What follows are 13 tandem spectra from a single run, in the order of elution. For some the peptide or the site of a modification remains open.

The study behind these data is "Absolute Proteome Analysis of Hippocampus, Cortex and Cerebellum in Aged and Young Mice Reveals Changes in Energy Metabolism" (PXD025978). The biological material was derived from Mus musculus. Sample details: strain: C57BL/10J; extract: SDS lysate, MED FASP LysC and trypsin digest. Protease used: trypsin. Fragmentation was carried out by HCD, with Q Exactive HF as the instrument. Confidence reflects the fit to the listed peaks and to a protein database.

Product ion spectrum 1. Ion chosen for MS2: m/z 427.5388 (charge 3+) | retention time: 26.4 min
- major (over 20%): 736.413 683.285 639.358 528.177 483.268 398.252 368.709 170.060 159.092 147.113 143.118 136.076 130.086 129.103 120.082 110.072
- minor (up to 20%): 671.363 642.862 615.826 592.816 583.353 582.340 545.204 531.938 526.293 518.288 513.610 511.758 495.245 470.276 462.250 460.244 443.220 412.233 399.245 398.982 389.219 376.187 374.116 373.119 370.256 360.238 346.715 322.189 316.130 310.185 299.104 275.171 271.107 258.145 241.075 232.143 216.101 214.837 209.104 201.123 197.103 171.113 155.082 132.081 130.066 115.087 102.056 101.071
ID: WEGGDPGVAHQK
Probability: 99%
Lower-ranked matches: none in contention
Theoretical neutral mass: 1279.5945 Da | Intensity explained: 57% | Protein: Heat shock 70 kDa protein 12B (Hspa12b, Q9CZJ2) | Position in protein: 91-102 | Neutral mass: 1279.595 Da
What each peak is: 101.071 (Q immonium) | 102.056 (E immonium) | 110.072 (H immonium) | 129.103 (y1-H2O) | 130.086 (y1-NH3) | 143.118 (internal-VA-CO) | 147.113 (y1) | 155.082 (internal-PG) | 159.092 (W immonium) | 171.113 (internal-VA) | 209.104 (internal-AH) | 258.145 (y2-NH3) | 275.171 (y2) | 316.130 (b2) | 368.709 (y7++) | 412.233 (y3) | 462.250 (internal-PGVAH) | 483.268 (y4) | 545.204 (b5) | 582.340 (y5) | 639.358 (y6) | 736.413 (y7)

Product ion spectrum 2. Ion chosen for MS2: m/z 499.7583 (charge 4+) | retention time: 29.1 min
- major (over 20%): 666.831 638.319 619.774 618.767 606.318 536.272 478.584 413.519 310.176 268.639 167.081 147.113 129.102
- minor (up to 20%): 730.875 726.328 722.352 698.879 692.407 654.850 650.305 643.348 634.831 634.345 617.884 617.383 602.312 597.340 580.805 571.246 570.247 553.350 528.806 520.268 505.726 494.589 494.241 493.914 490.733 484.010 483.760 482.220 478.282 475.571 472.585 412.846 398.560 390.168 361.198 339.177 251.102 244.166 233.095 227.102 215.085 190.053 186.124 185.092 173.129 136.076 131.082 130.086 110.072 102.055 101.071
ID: TRIQNMRM[Oxidation]IDGKPEYK
Probability: 50%
Lower-ranked matches: TRIQNM[Oxidation]RMIDGKPEYK (confidence 40%)
Protein: Mitochondrial 2-oxoglutarate/malate carrier protein (Slc25a11, Q9CR62) | Position in protein: 245-260 | Neutral mass: 1995.004 Da
What each peak is under the best match: 101.071 (Q immonium) | 102.055 (E immonium) | 129.102 (y1-H2O) | 130.086 (y1-NH3) | 136.076 (Y immonium) | 147.113 (y1) | 186.124 (b3++) | 268.639 (y4++) | 310.176 (y2) | 361.198 (y6++) | 390.168 (internal-PEY) | 483.760 (precursor-CH4SO++++) | 484.010 (precursor-CH4SO++++ isotope) | 536.272 (y4) | 580.805 (b9++) | 638.319 (b10++) | 666.831 (b11++) | 730.875 (b12++)

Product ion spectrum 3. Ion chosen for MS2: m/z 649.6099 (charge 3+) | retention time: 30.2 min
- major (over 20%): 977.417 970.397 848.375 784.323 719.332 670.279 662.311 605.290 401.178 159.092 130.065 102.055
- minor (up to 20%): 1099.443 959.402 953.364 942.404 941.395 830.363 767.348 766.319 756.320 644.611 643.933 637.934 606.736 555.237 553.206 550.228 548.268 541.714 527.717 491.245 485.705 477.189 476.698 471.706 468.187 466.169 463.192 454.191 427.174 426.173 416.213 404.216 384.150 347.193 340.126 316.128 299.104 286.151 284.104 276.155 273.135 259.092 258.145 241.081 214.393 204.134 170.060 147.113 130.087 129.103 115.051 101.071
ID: REDPGDNWEEGGGGSGAEK
Probability: 99%
Lower-ranked matches: none in contention
Theoretical neutral mass: 1945.8038 Da | Intensity explained: 81% | Protein: Protein CDV3 (Cdv3, Q4VAA2) | Position in protein: 141-159 | Neutral mass: 1945.808 Da
What each peak is: 102.055 (E immonium) | 115.051 (internal-GG) | 129.103 (y1-H2O) | 130.087 (y1-NH3) | 147.113 (y1) | 159.092 (W immonium) | 241.081 (internal-EE-H2O) | 258.145 (y2-H2O) | 259.092 (internal-EE) | 276.155 (y2) | 286.151 (b2) | 316.128 (internal-WE) | 347.193 (y3) | 384.150 (b3-NH3) | 401.178 (b3) | 404.216 (y4) | 476.698 (b8-H2O++) | 477.189 (b8-NH3++) | 485.705 (b8++) | 491.245 (y5) | 541.714 (b9-NH3++) | 548.268 (y6) | 550.228 (b9++) | 605.290 (y7) | 643.933 (precursor-NH3+++) | 662.311 (y8) | 670.279 (b6) | 719.332 (y9) | 766.319 (b7-H2O) | 784.323 (b7) | 830.363 (y10-H2O) | 848.375 (y10) | 942.404 (a8) | 959.402 (y11-H2O) | 970.397 (b8) | 977.417 (y11) | 1099.443 (b9)

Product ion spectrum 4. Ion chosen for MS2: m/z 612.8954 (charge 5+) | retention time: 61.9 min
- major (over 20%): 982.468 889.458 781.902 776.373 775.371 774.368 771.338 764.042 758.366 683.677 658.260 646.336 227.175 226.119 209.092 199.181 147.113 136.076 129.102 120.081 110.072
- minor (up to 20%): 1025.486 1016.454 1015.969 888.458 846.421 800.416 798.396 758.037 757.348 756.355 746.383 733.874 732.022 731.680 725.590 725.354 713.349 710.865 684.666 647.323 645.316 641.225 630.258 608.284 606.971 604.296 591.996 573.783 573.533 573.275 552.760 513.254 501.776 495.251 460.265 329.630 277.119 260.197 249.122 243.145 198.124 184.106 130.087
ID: YNDQHIPGSPFTARVTGDDSMRMSHLK
Probability: 90%
Lower-ranked matches: none in contention
Theoretical neutral mass: 3059.4342 Da | Intensity explained: 30% | Protein: Filamin-A (Flna, Q8BTM8) | Position in protein: 1938-1964 | Neutral mass: 3059.441 Da
What each peak is: 110.072 (H immonium) | 120.081 (F immonium) | 129.102 (y1-H2O) | 130.087 (y1-NH3) | 136.076 (Y immonium) | 147.113 (y1) | 260.197 (y2) | 329.630 (b5++) | 495.251 (y8++) | 552.760 (y9++) | 630.258 (a5) | 641.225 (b5-NH3) | 658.260 (b5) | 683.677 (y18+++) | 731.680 (y20+++) | 764.042 (y21+++) | 771.338 (b6)

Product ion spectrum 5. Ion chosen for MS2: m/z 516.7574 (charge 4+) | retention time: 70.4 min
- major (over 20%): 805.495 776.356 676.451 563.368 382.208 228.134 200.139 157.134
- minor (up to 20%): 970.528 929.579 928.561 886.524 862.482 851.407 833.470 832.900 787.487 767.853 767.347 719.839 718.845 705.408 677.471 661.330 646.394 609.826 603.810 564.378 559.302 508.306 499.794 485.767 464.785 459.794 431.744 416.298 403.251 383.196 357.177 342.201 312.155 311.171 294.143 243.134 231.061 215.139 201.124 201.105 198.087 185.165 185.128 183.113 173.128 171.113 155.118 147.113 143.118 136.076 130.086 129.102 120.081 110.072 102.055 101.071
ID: QSIAIDDCTFHQCVRLSK
Probability: 99%
Lower-ranked matches: none in contention
Theoretical neutral mass: 2062.9928 Da | Intensity explained: 31% | Protein: AP-2 complex subunit mu (Ap2m1, P84091) | Position in protein: 239-256 | Neutral mass: 2063.000 Da
What each peak is: 101.071 (a1) | 110.072 (H immonium) | 120.081 (F immonium) | 129.102 (y1-H2O) | 130.086 (y1-NH3) | 147.113 (y1) | 198.087 (b2-H2O) | 311.171 (b3-H2O) | 312.155 (b3-NH3) | 382.208 (b4-H2O) | 383.196 (b4-NH3) | 485.767 (y8++) | 559.302 (y9++) | 609.826 (y10++) | 661.330 (y11++) | 705.408 (y6) | 718.845 (y12++) | 767.347 (y13-H2O++) | 767.853 (y13-H2O++ isotope) | 776.356 (y13++) | 832.900 (y14++) | 833.470 (y7) | 970.528 (y8)
Likely interfering peptide: NLEIFRLK [z=2] - 228.134 (b2) | 357.177 (b3) | 416.298 (y3) | 563.368 (y4) | 676.451 (y5) | 805.495 (y6)

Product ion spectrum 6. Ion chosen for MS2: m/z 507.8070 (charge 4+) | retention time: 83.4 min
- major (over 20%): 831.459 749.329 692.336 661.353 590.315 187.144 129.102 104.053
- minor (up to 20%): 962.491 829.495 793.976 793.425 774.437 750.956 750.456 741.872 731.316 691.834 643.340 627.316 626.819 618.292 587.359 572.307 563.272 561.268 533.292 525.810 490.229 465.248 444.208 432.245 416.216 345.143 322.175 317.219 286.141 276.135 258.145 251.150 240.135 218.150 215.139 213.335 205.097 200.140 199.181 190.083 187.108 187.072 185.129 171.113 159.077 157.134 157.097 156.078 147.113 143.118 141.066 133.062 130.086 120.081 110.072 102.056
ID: GVTIASGGVLPRIHPELLAK
Probability: 90%
Lower-ranked matches: none in contention
Theoretical neutral mass: 2027.1891 Da | Intensity explained: 20% | Protein: Core histone macro-H2A.2 (Macroh2a2, Q8CCK0) | Position in protein: 97-116 | Neutral mass: 2027.199 Da
What each peak is: 102.056 (E immonium) | 110.072 (H immonium) | 129.102 (a2) | 130.086 (y1-NH3) | 147.113 (y1) | 157.097 (b2) | 200.140 (y2-H2O) | 218.150 (y2) | 240.135 (b3-H2O) | 258.145 (b3) | 587.359 (y10++) | 643.340 (b8) | 750.456 (y14++) | 750.956 (y14++ isotope) | 793.976 (y15++) | 829.495 (y16++)

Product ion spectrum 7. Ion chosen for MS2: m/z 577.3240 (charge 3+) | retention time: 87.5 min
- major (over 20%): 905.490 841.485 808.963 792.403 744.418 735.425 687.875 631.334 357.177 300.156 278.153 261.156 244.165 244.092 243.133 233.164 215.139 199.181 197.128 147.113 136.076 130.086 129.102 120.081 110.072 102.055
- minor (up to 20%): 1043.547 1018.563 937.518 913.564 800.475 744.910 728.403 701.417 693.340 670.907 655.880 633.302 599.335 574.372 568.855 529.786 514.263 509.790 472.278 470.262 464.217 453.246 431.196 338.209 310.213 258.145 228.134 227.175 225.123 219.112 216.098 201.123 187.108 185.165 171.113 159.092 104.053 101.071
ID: ELIINEILVM[Oxidation]RENK
Probability: 99%
Lower-ranked matches: none in contention
Theoretical neutral mass: 1728.9444 Da | Intensity explained: 46% | Neutral mass: 1728.950 Da
What each peak is: 102.055 (a1) | 104.053 (M immonium) | 129.102 (y1-H2O) | 130.086 (y1-NH3) | 147.113 (y1) | 215.139 (a2) | 225.123 (b2-H2O) | 243.133 (b2) | 261.156 (y2) | 338.209 (b3-H2O) | 357.177 (internal-INE) | 453.246 (y7++) | 470.262 (internal-IINE) | 509.790 (y8++) | 599.335 (y10-CH4SO++) | 631.334 (y10++) | 655.880 (y11-CH4SO++) | 687.875 (y11++) | 693.340 (y5) | 728.403 (y6-CH4SO) | 744.418 (y12++) | 792.403 (y6) | 841.485 (y7-CH4SO) | 905.490 (y7) | 1018.563 (y8)

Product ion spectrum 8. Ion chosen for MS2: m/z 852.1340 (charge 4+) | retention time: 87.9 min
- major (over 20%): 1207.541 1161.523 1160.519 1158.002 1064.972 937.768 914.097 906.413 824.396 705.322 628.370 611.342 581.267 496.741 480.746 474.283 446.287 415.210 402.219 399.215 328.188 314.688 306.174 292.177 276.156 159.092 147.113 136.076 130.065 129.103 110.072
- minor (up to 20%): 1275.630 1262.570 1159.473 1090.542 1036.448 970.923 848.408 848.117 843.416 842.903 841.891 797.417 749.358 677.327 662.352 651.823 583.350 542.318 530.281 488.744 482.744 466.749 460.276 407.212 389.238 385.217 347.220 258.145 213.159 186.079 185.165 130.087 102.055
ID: RAFVHWYVGEGM[Oxidation]EEGEFSEAREDM[Oxidation]AALEK
Probability: 90%
Lower-ranked matches: none in contention
Theoretical neutral mass: 3404.5078 Da | Intensity explained: 41% | Neutral mass: 3404.507 Da
What each peak is: 102.055 (E immonium) | 110.072 (H immonium) | 129.103 (y1-H2O) | 130.087 (y1-NH3) | 136.076 (Y immonium) | 147.113 (y1) | 159.092 (W immonium) | 258.145 (y2-H2O) | 276.156 (y2) | 306.174 (b5++) | 347.220 (a3) | 389.238 (y3) | 399.215 (b6++) | 446.287 (a4) | 460.276 (y4) | 474.283 (b4) | 480.746 (b7++) | 530.281 (b8++) | 583.350 (a5) | 611.342 (b5) | 651.823 (b11++) | 797.417 (b6)

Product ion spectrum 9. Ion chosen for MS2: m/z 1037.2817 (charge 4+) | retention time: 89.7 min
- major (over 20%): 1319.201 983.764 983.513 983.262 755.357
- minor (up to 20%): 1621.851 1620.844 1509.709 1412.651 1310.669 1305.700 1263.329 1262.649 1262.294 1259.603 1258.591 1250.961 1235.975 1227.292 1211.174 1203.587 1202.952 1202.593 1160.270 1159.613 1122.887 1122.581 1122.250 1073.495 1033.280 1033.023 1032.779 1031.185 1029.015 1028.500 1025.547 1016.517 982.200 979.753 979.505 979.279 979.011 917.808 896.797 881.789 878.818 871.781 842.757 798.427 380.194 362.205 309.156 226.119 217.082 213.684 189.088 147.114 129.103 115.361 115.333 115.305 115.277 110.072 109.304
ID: SEPQVEIIVSRPIGDIPRIPESSHPPLESSSSSFESQK
Probability: 60%
Lower-ranked matches: none in contention
Neutral mass: 4145.098 Da
What each peak is: 110.072 (H immonium) | 129.103 (y1-H2O) | 147.114 (y1) | 189.088 (a2) | 217.082 (b2) | 362.205 (y3) | 755.357 (y14++) | 842.757 (y23+++) | 982.200 (b27+++) | 983.262 (y36++++) | 983.513 (y36++++ isotope) | 983.764 (y36++++ 2nd isotope) | 1032.779 (precursor-H2O++++) | 1033.023 (precursor-NH3++++) | 1033.280 (precursor-NH3++++ isotope) | 1073.495 (y10) | 1159.613 (y32+++) | 1262.294 (b35+++) | 1310.669 (y36+++) | 1319.201 (b24++) | 1412.651 (y13) | 1509.709 (y14) | 1620.844 (b15) | 1621.851 (b15 isotope)

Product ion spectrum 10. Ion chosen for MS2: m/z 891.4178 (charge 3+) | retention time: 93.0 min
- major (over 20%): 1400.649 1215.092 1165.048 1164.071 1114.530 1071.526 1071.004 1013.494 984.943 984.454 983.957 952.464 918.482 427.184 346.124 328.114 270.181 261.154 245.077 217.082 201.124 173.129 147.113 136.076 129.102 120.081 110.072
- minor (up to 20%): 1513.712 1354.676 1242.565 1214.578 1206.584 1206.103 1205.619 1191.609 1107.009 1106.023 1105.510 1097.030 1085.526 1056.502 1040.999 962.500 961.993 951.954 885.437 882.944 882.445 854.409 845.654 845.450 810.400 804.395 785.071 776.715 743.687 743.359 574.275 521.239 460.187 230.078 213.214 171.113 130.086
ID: DETVSDCSPHIANIGRLVEDMENK
Probability: 90%
Lower-ranked matches: none in contention
Theoretical neutral mass: 2671.2218 Da | Intensity explained: 50% | Protein: F-actin-capping protein subunit beta (Capzb, P47757) | Position in protein: 200-223 | Neutral mass: 2671.232 Da
What each peak is: 110.072 (H immonium) | 129.102 (y1-H2O) | 130.086 (y1-NH3) | 147.113 (y1) | 171.113 (internal-IG) | 173.129 (internal-TV-CO) | 201.124 (internal-TV) | 217.082 (a2) | 245.077 (b2) | 261.154 (y2) | 328.114 (b3-H2O) | 346.124 (b3) | 427.184 (b4-H2O) | 521.239 (y4) | 918.482 (y16++) | 961.993 (y17++) | 962.500 (y17++ isotope) | 1013.494 (y18++) | 1071.004 (y19++) | 1105.510 (y20-H2O++) | 1106.023 (y20-NH3++) | 1114.530 (y20++) | 1164.071 (y21++) | 1214.578 (y22++)

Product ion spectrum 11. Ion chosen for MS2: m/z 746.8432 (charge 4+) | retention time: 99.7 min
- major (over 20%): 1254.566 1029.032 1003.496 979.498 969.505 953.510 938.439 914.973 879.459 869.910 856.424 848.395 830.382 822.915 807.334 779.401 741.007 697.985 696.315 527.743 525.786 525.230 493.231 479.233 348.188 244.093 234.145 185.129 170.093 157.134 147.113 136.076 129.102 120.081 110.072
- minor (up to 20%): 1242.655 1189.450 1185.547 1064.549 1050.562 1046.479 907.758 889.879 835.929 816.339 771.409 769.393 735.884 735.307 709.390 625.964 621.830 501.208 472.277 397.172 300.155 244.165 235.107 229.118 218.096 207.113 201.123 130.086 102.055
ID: NMETMHMEYFEEAVNYLRSHPEVK
Probability: 60%
Lower-ranked matches: none in contention
Neutral mass: 2983.344 Da
What each peak is: 102.055 (E immonium) | 110.072 (H immonium) | 120.081 (F immonium) | 129.102 (y1-H2O) | 130.086 (y1-NH3) | 136.076 (Y immonium) | 147.113 (y1) | 218.096 (a2) | 472.277 (y4) | 621.830 (y10++) | 771.409 (y13++) | 835.929 (y14++) | 1242.655 (y10)

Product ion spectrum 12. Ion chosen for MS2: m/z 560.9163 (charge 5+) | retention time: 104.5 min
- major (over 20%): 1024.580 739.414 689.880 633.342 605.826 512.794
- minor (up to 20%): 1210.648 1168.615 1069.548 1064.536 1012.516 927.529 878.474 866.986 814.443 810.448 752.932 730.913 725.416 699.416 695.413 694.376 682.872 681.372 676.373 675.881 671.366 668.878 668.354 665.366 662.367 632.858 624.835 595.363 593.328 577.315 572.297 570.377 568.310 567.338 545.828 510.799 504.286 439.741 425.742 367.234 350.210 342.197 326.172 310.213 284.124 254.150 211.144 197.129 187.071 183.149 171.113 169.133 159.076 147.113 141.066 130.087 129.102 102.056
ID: IPVGPETLGRIMNVIGEPIDERGPIK
Probability: 98%
Lower-ranked matches: none in contention
Theoretical neutral mass: 2799.5317 Da | Intensity explained: 79% | Protein: ATP synthase F(1) complex catalytic subunit beta, mitochondrial (Atp5f1b, P56480) | Position in protein: 134-159 | Neutral mass: 2799.545 Da
What each peak is: 102.056 (E immonium) | 129.102 (y1-H2O) | 130.087 (y1-NH3) | 147.113 (y1) | 159.076 (internal-GE-CO) | 169.133 (internal-PV-CO) | 171.113 (internal-LG) | 183.149 (a2) | 187.071 (internal-GE) | 197.129 (internal-PV) | 211.144 (b2) | 254.150 (internal-PVG) | 284.124 (internal-GPE) | 310.213 (b3) | 326.172 (internal-PID) | 342.197 (y9+++) | 350.210 (y6++) | 367.234 (b4) | 510.799 (b10++) | 512.794 (y9++) | 567.338 (b11++) | 568.310 (y10-H2O++) | 570.377 (y5) | 577.315 (y10++) | 593.328 (b6) | 605.826 (y11++) | 632.858 (b12++) | 662.367 (y12++) | 665.366 (y18+++) | 676.373 (b7-H2O) | 681.372 (b13-NH3++) | 689.880 (b13++) | 694.376 (b7) | 699.416 (y6) | 739.414 (b14++) | 814.443 (y7) | 927.529 (y8) | 1024.580 (y9) | 1210.648 (y11)

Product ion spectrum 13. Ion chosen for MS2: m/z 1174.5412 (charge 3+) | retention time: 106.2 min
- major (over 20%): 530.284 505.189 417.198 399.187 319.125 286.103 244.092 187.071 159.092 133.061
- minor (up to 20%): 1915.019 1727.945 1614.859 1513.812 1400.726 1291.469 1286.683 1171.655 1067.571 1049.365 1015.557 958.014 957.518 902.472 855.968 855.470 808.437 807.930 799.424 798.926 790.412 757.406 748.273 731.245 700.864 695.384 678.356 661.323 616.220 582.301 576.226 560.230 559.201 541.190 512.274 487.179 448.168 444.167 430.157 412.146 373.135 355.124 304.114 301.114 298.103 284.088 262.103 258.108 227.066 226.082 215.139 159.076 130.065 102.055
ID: DSTLIMQLLRDNLTLWTSENQGDEGDAGEGEN
Probability: 99%
Lower-ranked matches: none in contention
Theoretical neutral mass: 3520.5900 Da | Intensity explained: 86% | Protein: 14-3-3 protein beta/alpha (Ywhab, Q9CQV8) | Position in protein: 215-246 | Neutral mass: 3520.602 Da
What each peak is: 102.055 (E immonium) | 133.061 (y1) | 159.076 (internal-EG-CO) | 159.092 (W immonium) | 187.071 (internal-EG) | 215.139 (internal-TL) | 244.092 (y2-H2O) | 258.108 (internal-AGE) | 262.103 (y2) | 286.103 (b3-H2O) | 301.114 (y3-H2O) | 304.114 (b3) | 319.125 (y3) | 373.135 (internal-EGDA) | 399.187 (b4-H2O) | 417.198 (b4) | 430.157 (y4-H2O) | 448.168 (y4) | 487.179 (y5-H2O) | 505.189 (y5) | 512.274 (b5-H2O) | 530.284 (b5) | 559.201 (y6-NH3) | 576.226 (y6) | 661.323 (b6) | 700.864 (b12++) | 731.245 (y8-NH3) | 748.273 (y8) | 757.406 (b13++) | 798.926 (b14-H2O++) | 799.424 (b14-NH3++) | 807.930 (b14++) | 808.437 (b14++ isotope) | 855.470 (b15-H2O++) | 855.968 (b15-H2O++ isotope) | 902.472 (b8) | 957.518 (b16++) | 958.014 (b16++ isotope) | 1015.557 (b9) | 1049.365 (y11) | 1171.655 (b10) | 1286.683 (b11) | 1291.469 (y13) | 1400.726 (b12) | 1513.812 (b13) | 1614.859 (b14) | 1727.945 (b15)